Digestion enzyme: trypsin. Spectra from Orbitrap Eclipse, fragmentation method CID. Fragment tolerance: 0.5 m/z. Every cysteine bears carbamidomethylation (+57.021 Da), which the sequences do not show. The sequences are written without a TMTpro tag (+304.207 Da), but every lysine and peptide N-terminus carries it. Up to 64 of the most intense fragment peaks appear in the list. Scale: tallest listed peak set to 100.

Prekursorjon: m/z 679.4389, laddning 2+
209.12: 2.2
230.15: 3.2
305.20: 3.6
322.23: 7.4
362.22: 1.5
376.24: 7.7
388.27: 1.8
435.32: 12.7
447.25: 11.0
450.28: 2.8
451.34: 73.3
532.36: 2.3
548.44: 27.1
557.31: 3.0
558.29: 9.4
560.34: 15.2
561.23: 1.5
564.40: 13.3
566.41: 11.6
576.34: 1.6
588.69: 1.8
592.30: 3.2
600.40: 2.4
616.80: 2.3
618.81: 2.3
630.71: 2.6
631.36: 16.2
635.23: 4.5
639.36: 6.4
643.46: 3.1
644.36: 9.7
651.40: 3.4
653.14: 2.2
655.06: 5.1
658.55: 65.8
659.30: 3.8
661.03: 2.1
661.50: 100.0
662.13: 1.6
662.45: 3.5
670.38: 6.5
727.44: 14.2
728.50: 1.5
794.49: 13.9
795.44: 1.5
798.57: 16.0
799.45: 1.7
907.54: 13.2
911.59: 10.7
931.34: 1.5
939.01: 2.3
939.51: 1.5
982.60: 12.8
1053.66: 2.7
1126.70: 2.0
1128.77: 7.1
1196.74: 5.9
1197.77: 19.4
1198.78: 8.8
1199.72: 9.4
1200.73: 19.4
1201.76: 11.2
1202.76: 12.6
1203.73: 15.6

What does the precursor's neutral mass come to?
The m/z less the proton mass (1.00728), all multiplied by 2, is 1356.863 Da.

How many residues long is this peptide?
A total of 7 residues.

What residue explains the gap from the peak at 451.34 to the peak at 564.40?
Taking the difference yields 113.06, in agreement with leucine or isoleucine (L/I), residue mass 113.08.

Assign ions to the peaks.
y_1 (451.34) | y_2 (564.40) | y_3 (727.44) | y_4 (798.57) | y_5 (911.59) | y_6 (982.60) | b_1 (376.24) | b_2 (447.25) | b_3 (560.34) | b_4 (631.36) | b_5 (794.49) | b_6 (907.54) | a_3 (532.36) | prec-H2O²⁺ (670.38) | b_3+i (561.23) | y_3+i (728.50) | b_5+i (795.44) | y_4+i (799.45)

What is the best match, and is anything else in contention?
AALAYLK
Certainty: 99%

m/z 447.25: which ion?
The ion observed at m/z 447.25 is b_2. It represents the first 2 residues (AA), charge 1+.